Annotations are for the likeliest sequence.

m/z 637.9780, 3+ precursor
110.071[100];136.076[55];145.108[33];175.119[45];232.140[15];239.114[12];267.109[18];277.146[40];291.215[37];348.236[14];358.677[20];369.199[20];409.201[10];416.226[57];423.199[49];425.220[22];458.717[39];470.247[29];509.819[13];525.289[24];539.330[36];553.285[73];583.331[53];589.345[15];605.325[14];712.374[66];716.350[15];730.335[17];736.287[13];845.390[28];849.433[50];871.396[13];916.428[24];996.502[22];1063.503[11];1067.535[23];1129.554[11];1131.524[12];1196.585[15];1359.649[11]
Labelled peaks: y1 +R = 175.119; y2 +G = 232.140; y3 +H = 369.199; y4 +T = 470.247; y5 +L = 583.331; y6 +E = 712.374; y7 +H = 849.433; y7^2+ = 425.220; y8 +F = 996.502; y9 +A = 1067.535; y10 +E = 1196.585; y11 +Y = 1359.649; b3 +[iTRAQ4plex]-AAE = 416.226; b4 +H = 553.285; b4^2+ = 277.146; b5 +Y = 716.350; b5^2+ = 358.677; b6 +E = 845.390; b6^2+ = 423.199; b7 +A = 916.428; b7^2+ = 458.717; b8 +F = 1063.503; a4 = 525.289; internal TH = 239.114; internal EH = 267.109; immonium H = 110.071; immonium Y = 136.076; whole tag = 145.108
Interpretation: [iTRAQ4plex]-AAEHYEAFHELTHGR
Posterior probability: 0.99
Theoretical neutral mass: 1910.9145 Da | Bond coverage: 12 of 14 | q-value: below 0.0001 | Neutral mass: 1910.912 Da | Order not fixed by the main ion series: A1-E3

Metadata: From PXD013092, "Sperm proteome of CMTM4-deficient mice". Organism: Mus musculus. Recorded for this sample: material: sperm; itraq mix: Cmtm4 knockout and wild type. The proteins were cleaved with trypsin. The mass spectrometer was Q Exactive.